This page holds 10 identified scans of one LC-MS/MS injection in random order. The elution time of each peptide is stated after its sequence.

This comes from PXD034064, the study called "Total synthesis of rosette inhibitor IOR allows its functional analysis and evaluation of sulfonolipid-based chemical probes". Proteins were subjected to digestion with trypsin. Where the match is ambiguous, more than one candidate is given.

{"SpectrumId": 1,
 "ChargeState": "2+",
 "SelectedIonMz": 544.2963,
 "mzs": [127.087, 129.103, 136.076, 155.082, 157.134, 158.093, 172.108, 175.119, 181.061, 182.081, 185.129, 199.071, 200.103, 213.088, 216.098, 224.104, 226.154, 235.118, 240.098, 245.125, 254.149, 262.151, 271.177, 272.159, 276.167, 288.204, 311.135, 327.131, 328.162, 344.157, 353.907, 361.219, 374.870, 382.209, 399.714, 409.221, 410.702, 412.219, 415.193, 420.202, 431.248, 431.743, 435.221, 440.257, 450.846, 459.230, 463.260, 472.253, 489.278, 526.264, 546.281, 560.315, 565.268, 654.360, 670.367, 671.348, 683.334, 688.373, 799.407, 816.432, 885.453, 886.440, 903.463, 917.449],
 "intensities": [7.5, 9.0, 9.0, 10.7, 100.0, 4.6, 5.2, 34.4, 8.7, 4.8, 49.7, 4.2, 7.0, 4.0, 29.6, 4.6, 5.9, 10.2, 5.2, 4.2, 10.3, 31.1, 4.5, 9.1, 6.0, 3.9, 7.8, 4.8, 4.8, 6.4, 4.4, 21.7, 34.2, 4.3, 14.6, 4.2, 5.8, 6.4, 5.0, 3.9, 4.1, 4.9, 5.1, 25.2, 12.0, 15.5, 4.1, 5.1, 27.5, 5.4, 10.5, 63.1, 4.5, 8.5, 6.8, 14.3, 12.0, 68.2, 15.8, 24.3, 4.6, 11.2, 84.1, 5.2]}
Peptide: ALSQQAQVSR (prob. 99%)
Peak assignments: 157.134 [a2]; 158.093 [y1-NH3]; 172.108 [internal QA-CO]; 175.119 [y1]; 185.129 [b2]; 200.103 [internal QA]; 216.098 [internal SQ]; 245.125 [y2-NH3]; 254.149 [b3-H2O]; 262.151 [y2]; 272.159 [b3]; 328.162 [internal QQA]; 344.157 [internal SQQ]; 361.219 [y3]; 382.209 [b4-H2O]; 399.714 [y7-H2O²⁺]; 415.193 [internal SQQA]; 472.253 [y4-NH3]; 489.278 [y4]; 560.315 [y5]; 670.367 [y6-H2O]; 671.348 [y6-NH3]; 688.373 [y6]; 799.407 [y7-NH3]; 816.432 [y7]; 885.453 [y8-H2O]; 886.440 [y8-NH3]; 903.463 [y8]
RT: 21.5 min

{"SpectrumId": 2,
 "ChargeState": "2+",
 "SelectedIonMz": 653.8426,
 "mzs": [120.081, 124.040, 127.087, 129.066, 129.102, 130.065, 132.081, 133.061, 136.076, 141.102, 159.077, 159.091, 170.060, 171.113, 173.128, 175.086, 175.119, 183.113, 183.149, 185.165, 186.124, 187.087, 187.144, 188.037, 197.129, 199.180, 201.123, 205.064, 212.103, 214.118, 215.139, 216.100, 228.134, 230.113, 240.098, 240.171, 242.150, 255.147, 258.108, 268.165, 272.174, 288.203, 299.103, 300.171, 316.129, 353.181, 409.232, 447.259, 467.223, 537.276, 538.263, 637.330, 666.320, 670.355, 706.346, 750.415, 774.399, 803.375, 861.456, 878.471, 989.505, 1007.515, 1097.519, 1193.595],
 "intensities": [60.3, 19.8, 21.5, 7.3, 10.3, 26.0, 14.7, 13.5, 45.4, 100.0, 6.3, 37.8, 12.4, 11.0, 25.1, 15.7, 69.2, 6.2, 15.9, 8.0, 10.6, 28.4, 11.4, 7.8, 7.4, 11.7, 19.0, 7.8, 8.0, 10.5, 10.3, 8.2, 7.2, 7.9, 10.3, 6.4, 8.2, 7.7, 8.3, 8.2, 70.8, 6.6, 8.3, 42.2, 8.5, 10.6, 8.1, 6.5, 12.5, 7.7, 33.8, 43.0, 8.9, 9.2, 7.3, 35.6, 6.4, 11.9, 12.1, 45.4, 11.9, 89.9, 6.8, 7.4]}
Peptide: LWEQLVAYER (prob. 99%)
Peak assignments: 136.076 [imm. Y]; 159.091 [imm. W]; 171.113 [internal VA]; 175.119 [y1]; 230.113 [internal EQ-CO]; 240.098 [internal EQ-H2O]; 242.150 [internal QL]; 258.108 [internal EQ]; 272.174 [a2]; 300.171 [b2]; 316.129 [internal WE]; 447.259 [internal LVAY]; 467.223 [y3]; 538.263 [y4]; 637.330 [y5]; 670.355 [b5]; 750.415 [y6]; 878.471 [y7]; 989.505 [y8-H2O]; 1007.515 [y8]; 1193.595 [y9]
RT: 69.0 min

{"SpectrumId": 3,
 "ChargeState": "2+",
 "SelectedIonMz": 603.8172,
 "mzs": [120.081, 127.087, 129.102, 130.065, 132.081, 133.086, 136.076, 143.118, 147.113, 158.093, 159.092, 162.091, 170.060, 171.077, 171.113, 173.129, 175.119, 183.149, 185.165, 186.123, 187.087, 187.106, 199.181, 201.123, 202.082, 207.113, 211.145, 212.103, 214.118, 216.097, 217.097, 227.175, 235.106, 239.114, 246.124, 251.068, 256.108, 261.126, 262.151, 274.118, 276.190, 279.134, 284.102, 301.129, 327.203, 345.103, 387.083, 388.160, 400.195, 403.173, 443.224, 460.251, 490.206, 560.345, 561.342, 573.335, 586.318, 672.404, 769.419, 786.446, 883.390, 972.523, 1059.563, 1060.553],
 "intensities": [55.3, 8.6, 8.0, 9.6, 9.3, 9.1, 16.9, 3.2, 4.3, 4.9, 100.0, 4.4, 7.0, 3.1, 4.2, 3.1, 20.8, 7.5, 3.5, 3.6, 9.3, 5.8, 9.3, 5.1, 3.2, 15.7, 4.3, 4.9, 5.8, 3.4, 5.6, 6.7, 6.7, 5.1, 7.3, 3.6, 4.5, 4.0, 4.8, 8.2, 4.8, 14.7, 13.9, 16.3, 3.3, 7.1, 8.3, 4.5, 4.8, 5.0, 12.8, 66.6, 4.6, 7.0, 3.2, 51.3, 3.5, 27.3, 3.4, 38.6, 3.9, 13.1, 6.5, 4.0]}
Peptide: FSWNVLPTSR (prob. 99%)
Peak assignments: 120.081 [imm. F]; 158.093 [y1-NH3]; 159.092 [imm. W]; 175.119 [y1]; 183.149 [internal LP-CO]; 186.123 [internal NV-CO]; 207.113 [a2]; 211.145 [internal LP]; 214.118 [internal NV]; 217.097 [b2-H2O]; 235.106 [b2]; 246.124 [internal SW-CO]; 256.108 [internal SW-H2O]; 262.151 [y2]; 274.118 [internal SW]; 301.129 [internal WN]; 327.203 [internal NVL]; 388.160 [internal SWN]; 400.195 [internal WNV]; 403.173 [b3-H2O]; 443.224 [y4-NH3]; 460.251 [y4]; 573.335 [y5]; 672.404 [y6]; 769.419 [y7-NH3]; 786.446 [y7]; 972.523 [y8]; 1059.563 [y9]
RT: 69.1 min

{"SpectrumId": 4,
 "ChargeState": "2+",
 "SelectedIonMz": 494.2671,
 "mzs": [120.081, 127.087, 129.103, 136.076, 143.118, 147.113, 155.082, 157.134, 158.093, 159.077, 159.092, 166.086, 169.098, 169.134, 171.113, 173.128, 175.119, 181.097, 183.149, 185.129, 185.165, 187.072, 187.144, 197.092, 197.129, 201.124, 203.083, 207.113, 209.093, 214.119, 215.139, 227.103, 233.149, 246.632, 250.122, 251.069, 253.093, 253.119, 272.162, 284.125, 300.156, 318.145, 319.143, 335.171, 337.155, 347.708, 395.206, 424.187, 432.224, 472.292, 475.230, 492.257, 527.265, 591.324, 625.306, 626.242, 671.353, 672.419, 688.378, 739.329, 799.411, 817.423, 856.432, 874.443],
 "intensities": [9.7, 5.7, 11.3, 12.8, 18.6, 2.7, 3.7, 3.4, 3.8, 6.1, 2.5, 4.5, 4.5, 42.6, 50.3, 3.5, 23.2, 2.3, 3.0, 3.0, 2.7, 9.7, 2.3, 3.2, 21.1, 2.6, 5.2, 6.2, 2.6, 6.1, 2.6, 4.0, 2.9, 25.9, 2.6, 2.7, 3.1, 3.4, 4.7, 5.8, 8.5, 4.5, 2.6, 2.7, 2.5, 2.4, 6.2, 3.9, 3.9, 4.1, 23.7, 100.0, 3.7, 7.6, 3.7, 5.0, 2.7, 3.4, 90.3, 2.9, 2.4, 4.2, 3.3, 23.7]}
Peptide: LGEPVPGYR (prob. 99%)
Peak assignments: 127.087 [internal PG-CO]; 136.076 [imm. Y]; 143.118 [a2]; 155.082 [internal PG]; 158.093 [y1-NH3]; 159.077 [internal GE-CO]; 169.134 [internal PV-CO]; 171.113 [b2]; 175.119 [y1]; 187.072 [internal GE]; 197.129 [internal PV]; 209.093 [internal EP-H2O]; 227.103 [internal EP]; 246.632 [y4²⁺]; 272.162 [a3]; 284.125 [internal GEP]; 300.156 [b3]; 318.145 [internal PGY]; 395.206 [y3]; 475.230 [y4-NH3]; 492.257 [y4]; 591.324 [y5]; 671.353 [y6-NH3]; 688.378 [y6]; 799.411 [y7-H2O]; 817.423 [y7]; 856.432 [y8-H2O]; 874.443 [y8]
RT: 42.4 min

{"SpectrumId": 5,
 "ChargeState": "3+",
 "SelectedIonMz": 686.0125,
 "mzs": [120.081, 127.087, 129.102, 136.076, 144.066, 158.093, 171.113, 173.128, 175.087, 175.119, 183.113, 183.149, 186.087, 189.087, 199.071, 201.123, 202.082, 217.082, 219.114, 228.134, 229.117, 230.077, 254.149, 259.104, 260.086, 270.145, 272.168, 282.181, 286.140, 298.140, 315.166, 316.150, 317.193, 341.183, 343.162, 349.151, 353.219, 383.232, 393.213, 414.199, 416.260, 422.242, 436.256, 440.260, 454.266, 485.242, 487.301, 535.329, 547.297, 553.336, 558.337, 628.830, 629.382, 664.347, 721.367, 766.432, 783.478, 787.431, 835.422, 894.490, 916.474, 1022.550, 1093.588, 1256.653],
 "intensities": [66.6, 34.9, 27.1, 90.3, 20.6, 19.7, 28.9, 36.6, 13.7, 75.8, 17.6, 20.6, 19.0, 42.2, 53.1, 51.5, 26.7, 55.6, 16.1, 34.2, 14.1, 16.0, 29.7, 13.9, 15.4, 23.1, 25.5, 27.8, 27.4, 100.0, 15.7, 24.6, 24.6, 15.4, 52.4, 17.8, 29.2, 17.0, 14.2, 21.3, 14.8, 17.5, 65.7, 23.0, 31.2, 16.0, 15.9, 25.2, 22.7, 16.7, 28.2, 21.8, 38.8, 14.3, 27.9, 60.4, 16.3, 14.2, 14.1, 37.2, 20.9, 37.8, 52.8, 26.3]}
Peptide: DTVADINAYAQQHAAAVAAR (prob. 99%)
Peak assignments: 136.076 [imm. Y]; 158.093 [y1-NH3]; 171.113 [internal VA]; 173.128 [internal TV-CO]; 175.119 [y1]; 183.113 [internal TV-H2O]; 186.087 [internal NA]; 189.087 [a2]; 199.071 [b2-H2O]; 201.123 [internal TV]; 217.082 [b2]; 228.134 [internal IN]; 229.117 [internal DI]; 286.140 [internal VAD]; 298.140 [b3-H2O]; 316.150 [b3]; 317.193 [y3]; 343.162 [internal DIN]; 349.151 [internal NAY]; 414.199 [internal ADIN]; 416.260 [y4]; 487.301 [y5]; 547.297 [y11²⁺]; 558.337 [y6]; 628.830 [y12²⁺]; 664.347 [y13²⁺]; 721.367 [y14²⁺]; 766.432 [y8]; 835.422 [y16²⁺]; 894.490 [y9]; 1022.550 [y10]; 1093.588 [y11]; 1256.653 [y12]
RT: 59.9 min

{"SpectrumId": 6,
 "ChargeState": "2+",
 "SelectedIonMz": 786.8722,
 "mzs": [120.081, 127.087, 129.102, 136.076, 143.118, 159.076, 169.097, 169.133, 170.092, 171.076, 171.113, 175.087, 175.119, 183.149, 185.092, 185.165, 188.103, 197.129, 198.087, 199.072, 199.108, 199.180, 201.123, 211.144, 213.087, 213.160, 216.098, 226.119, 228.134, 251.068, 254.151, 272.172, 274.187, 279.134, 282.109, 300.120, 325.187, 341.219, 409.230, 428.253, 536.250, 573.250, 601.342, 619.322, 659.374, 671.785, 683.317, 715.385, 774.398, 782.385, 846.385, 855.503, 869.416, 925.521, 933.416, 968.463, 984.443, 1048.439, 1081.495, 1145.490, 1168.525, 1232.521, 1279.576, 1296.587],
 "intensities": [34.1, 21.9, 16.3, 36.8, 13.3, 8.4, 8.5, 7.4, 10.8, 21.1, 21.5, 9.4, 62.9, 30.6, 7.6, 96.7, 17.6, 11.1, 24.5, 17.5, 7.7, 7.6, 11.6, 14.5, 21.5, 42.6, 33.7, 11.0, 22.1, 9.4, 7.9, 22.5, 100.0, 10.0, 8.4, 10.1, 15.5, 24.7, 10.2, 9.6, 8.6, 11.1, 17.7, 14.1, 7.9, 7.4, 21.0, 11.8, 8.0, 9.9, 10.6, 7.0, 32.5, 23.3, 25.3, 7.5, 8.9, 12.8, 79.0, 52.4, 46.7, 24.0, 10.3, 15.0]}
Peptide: LVQSPDSYFM[+15.9949]DVR (prob. 99%)
Peak assignments: 120.081 [imm. F]; 136.076 [imm. Y]; 175.119 [y1]; 185.092 [internal SP]; 185.165 [a2]; 188.103 [internal QS-CO]; 198.087 [internal QS-H2O]; 213.087 [internal PD]; 213.160 [b2]; 216.098 [internal QS]; 228.134 [internal VQ]; 274.187 [y2]; 282.109 [internal SPD-H2O]; 300.120 [internal SPD]; 341.219 [b3]; 428.253 [b4]; 536.250 [y4]; 573.250 [y9²⁺]; 619.322 [y5-CH4SO]; 671.785 [y11-H2O²⁺]; 683.317 [y5]; 782.385 [y6-CH4SO]; 846.385 [y6]; 869.416 [y7-CH4SO]; 933.416 [y7]; 984.443 [y8-CH4SO]; 1048.439 [y8]; 1081.495 [y9-CH4SO]; 1145.490 [y9]; 1168.525 [y10-CH4SO]; 1232.521 [y10]; 1296.587 [y11-CH4SO]
RT: 60.5 min

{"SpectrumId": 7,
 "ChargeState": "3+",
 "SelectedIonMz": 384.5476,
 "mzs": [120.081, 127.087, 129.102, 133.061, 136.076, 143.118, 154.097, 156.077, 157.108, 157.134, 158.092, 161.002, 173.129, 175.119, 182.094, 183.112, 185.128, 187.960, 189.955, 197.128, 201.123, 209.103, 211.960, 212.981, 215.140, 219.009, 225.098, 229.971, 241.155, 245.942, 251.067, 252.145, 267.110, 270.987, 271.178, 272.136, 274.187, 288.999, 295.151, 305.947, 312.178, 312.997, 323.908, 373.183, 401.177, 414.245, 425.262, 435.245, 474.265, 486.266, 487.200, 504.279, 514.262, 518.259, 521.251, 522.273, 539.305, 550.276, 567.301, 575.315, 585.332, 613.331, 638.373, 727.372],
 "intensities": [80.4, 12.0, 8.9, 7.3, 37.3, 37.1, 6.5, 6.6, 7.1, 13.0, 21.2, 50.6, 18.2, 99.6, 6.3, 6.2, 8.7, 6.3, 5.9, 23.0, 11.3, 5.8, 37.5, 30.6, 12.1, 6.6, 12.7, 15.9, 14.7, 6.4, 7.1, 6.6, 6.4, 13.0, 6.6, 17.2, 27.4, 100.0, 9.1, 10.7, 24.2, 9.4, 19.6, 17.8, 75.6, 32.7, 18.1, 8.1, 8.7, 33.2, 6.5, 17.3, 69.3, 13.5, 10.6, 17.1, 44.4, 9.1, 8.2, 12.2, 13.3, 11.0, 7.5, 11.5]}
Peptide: RDELVNIHR (prob. 99%)
Peak assignments: 157.108 [y1-H2O]; 158.092 [y1-NH3]; 175.119 [y1]; 272.136 [b2]; 295.151 [y2-NH3]; 312.178 [y2]; 373.183 [a3]; 401.177 [b3]; 425.262 [y3]; 486.266 [a4]; 514.262 [b4]; 522.273 [y4-NH3]; 539.305 [y4]; 585.332 [a5]; 613.331 [b5]; 638.373 [y5]; 727.372 [b6]
RT: 24.9 min

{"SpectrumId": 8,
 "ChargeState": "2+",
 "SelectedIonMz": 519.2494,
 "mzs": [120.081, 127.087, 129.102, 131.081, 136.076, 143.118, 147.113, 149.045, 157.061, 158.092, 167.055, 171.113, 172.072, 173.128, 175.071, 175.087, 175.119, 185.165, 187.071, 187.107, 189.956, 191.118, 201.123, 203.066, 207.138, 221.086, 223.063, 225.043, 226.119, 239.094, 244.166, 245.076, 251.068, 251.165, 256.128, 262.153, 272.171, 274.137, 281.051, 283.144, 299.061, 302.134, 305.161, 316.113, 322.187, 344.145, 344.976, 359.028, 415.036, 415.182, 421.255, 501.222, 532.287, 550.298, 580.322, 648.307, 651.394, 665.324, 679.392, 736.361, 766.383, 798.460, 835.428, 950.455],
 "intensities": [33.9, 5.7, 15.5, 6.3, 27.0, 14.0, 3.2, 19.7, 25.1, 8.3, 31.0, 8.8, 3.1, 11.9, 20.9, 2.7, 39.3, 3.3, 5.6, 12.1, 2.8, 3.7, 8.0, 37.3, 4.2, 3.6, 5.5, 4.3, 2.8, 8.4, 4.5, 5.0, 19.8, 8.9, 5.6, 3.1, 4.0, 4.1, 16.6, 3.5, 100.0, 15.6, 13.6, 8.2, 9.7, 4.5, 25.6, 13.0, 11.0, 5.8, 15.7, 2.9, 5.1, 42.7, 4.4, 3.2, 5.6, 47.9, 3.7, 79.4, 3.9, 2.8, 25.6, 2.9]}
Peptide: SDVADEVFR (prob. 99%)
Peak assignments: 120.081 [imm. F]; 143.118 [internal VA-CO]; 158.092 [y1-NH3]; 171.113 [internal VA]; 175.071 [a2]; 175.119 [y1]; 187.071 [internal AD]; 203.066 [b2]; 245.076 [internal DE]; 274.137 [a3]; 302.134 [b3]; 305.161 [y2-NH3]; 316.113 [internal ADE]; 322.187 [y2]; 344.145 [internal DEV]; 415.182 [internal VADE]; 421.255 [y3]; 532.287 [y4-H2O]; 550.298 [y4]; 665.324 [y5]; 736.361 [y6]; 835.428 [y7]; 950.455 [y8]
RT: 51.2 min

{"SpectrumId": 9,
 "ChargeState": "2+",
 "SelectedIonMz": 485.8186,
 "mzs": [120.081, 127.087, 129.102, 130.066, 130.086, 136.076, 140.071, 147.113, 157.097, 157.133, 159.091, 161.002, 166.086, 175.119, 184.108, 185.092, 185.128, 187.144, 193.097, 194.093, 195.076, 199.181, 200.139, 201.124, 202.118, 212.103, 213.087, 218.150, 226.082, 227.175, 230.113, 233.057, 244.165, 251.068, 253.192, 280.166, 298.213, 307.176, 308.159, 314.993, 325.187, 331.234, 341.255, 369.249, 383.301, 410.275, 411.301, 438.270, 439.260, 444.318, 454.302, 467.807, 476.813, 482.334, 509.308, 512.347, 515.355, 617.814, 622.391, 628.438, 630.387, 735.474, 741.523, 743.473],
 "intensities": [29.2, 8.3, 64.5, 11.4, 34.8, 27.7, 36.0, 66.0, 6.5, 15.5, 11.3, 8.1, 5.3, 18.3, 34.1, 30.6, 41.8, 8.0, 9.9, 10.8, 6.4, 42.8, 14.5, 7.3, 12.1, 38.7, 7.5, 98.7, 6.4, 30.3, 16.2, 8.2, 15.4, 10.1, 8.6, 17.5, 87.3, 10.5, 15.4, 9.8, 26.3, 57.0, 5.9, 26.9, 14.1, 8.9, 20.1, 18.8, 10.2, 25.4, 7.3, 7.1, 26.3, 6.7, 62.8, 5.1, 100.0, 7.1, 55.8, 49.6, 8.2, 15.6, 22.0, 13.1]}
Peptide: QTLIALLAK (prob. 99%)
Peak assignments: 129.102 [y1-H2O]; 130.086 [y1-NH3]; 147.113 [y1]; 157.133 [internal IA-CO]; 185.128 [internal IA]; 199.181 [internal LI-CO]; 200.139 [y2-H2O]; 201.124 [y2-NH3]; 202.118 [a2]; 212.103 [b2-H2O]; 213.087 [b2-NH3]; 218.150 [y2]; 227.175 [internal LI]; 230.113 [b2]; 298.213 [internal LIA]; 325.187 [b3-H2O]; 331.234 [y3]; 369.249 [internal ALLA]; 438.270 [b4-H2O]; 444.318 [y4]; 476.813 [prec-H2O²⁺]; 509.308 [b5-H2O]; 515.355 [y5]; 622.391 [b6-H2O]; 628.438 [y6]; 735.474 [b7-H2O]; 741.523 [y7]
RT: 68.6 min

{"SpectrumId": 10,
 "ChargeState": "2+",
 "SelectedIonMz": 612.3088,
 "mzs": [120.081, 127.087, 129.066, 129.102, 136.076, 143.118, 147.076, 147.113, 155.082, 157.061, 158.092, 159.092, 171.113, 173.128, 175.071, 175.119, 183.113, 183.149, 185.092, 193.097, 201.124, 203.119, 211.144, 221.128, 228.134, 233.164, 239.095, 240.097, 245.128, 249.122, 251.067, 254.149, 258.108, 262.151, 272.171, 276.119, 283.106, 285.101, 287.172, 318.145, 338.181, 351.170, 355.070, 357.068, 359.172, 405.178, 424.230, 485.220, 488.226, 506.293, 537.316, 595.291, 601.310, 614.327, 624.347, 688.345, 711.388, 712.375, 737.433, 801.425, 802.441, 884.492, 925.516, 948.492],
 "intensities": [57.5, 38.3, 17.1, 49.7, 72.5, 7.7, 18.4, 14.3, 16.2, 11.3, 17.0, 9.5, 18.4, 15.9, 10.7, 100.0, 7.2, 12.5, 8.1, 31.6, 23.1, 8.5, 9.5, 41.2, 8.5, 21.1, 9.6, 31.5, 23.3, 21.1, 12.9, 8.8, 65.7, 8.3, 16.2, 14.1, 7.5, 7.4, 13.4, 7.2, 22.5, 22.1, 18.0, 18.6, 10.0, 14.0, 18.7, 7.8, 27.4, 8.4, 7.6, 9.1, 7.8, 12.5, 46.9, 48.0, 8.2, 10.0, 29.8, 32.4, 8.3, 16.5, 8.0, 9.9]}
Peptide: SSTFISLHM[+15.9949]GK (prob. 99%)
Peak assignments: 120.081 [imm. F]; 129.102 [y1-H2O]; 147.076 [a2]; 147.113 [y1]; 157.061 [b2-H2O]; 175.071 [b2]; 258.108 [b3-H2O]; 276.119 [b3]; 287.172 [y3-CH4SO]; 338.181 [internal SLH]; 351.170 [y3]; 405.178 [b4-H2O]; 424.230 [y4-CH4SO]; 485.220 [internal SLHM[+15.9949]]; 488.226 [y4]; 537.316 [y5-CH4SO]; 601.310 [y5]; 624.347 [y6-CH4SO]; 688.345 [y6]; 737.433 [y7-CH4SO]; 801.425 [y7]; 884.492 [y8-CH4SO]; 948.492 [y8]
RT: 38.0 min